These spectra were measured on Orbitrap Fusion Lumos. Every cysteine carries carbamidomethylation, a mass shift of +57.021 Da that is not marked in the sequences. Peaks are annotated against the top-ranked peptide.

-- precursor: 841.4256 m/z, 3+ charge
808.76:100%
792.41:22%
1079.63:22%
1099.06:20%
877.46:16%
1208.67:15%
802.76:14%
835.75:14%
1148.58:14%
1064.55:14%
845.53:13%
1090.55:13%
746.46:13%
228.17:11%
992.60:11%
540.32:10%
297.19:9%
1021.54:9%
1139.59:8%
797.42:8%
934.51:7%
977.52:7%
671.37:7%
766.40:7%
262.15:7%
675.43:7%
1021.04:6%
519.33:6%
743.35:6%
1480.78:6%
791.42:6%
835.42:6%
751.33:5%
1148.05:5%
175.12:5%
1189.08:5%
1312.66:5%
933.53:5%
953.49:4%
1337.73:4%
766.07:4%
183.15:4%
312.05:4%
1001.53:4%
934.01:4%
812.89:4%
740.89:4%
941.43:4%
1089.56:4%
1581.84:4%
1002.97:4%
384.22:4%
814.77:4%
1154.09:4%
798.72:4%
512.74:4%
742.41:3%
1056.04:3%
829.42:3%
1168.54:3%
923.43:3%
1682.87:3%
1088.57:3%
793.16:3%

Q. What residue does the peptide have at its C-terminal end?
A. Lysine (K)

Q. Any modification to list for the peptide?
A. Yes. To report: phosphorylation on S3.

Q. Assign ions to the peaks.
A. 519.33 is y4 | 675.43 is y5 +R | 746.46 is y6 +A | 845.53 is y7 +V | 992.60 is y8 +F | 1079.63 is y9 +S | 540.32 is y9++ | 1208.67 is y10 +E | 1480.78 is y13 +GSQ | 740.89 is y13++ | 1581.84 is y14 +T | 791.42 is y14++ | 1682.87 is y15 +T | 877.46 is y16++ +A | 934.01 is y17++ +I | 977.52 is y18++ +S | 1021.04 is y19++ +S | 1064.55 is y20++ +S | 1148.05 is y21++ +S[+79.9663] | 798.72 is y22+++ +V | 228.17 is b2 +KV | 941.43 is b9 | 1056.04 is y20-NH3++ | 1099.06 is y21-H3PO4++ | 1189.08 is y22-NH3++ | 297.19 is b3-H3PO4 | 384.22 is b4-H3PO4 | 671.37 is b7-H3PO4 | 751.33 is b7-H2O | 742.41 is b8-H3PO4 | 923.43 is b9-H2O | 512.74 is b10-H2O++ | 1001.53 is b11-H3PO4 | 1088.57 is b12-H3PO4 | 953.49 is b19-H3PO4++ | 1139.59 is b22-H3PO4++ | 808.76 is prec-H3PO4+++ | 835.42 is prec-H2O+++ | 835.75 is prec-NH3+++ | 934.51 is y17++ M+1 | 1021.54 is y19++ M+1 | 1089.56 is b12-H3PO4 M+1

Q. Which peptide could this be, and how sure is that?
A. KVS[+79.9663]SSSIATTGSQESFVARPFKK [0.85]; KVSS[+79.9663]SSIATTGSQESFVARPFKK [0.10]
Localization is not certain.